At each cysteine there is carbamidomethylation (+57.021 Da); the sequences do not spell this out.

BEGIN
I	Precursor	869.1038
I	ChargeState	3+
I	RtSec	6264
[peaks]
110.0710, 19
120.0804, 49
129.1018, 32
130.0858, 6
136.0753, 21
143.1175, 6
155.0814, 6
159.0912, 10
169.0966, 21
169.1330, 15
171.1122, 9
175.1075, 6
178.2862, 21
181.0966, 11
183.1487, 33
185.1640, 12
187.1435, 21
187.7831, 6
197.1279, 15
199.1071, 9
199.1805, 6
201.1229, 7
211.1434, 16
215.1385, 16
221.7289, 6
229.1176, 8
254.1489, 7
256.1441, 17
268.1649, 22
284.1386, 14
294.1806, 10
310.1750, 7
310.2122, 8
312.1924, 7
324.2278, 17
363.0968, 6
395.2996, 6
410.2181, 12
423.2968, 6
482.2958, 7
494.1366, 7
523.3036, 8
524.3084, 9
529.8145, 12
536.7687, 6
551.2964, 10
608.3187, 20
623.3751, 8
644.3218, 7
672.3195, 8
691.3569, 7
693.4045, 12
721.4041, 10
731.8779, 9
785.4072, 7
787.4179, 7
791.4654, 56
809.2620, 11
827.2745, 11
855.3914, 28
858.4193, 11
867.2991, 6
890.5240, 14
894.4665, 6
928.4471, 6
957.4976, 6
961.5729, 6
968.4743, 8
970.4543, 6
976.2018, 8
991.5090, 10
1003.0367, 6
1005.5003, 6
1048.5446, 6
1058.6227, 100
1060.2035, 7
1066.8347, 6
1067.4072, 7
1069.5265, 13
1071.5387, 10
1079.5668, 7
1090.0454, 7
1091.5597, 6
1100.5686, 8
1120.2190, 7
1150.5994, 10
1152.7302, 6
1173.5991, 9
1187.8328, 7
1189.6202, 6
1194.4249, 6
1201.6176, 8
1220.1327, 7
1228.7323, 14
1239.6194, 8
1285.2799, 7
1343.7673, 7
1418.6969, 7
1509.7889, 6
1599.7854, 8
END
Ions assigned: [(310.1750, "y2 +YK"), (524.3084, "y4 +TL"), (623.3751, "y5 +V"), (312.1924, "y5 2+"), (791.4654, "y7 +PA"), (890.5240, "y8 +V"), (961.5729, "y9 +A"), (1058.6227, "y10 +P"), (529.8145, "y10 2+"), (1228.7323, "y12 +GL"), (363.0968, "b3 +CDS"), (494.1366, "b4 +M"), (827.2745, "b7 +TMT"), (129.1018, "y1-H2O"), (130.0858, "y1-NH3"), (809.2620, "b7-H2O"), (268.1649, "internal GLP"), (482.2958, "internal PAVTL"), (551.2964, "internal PGPWL"), (608.3187, "internal PGPWLG"), (136.0753, "Y immonium"), (159.0912, "W immonium")]
Likeliest peptide: CDSMTMTPGPWLGLPAVPAVTLYK, probable, 90%
Theoretical neutral mass: 2604.2790 Da
Precursor error: +4.0 ppm
Share of listed intensity explained: 33%
Cleavages seen: 11 of 23
Measured neutral mass: 2604.290 Da
Residues whose order the peaks leave open: C1-S3, T5-T7, P8-L12, G13-L14, P18-A19, T21-L22, Y23-K24

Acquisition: Biological source: Homo sapiens. Sample details: strain: U2OS; material: cells; genotype: overexpression of TMEM55B-GFP; extract: GFP immunoprecipitation, gel bands. The digestion used trypsin. Instrument: Orbitrap Fusion Lumos, HCD.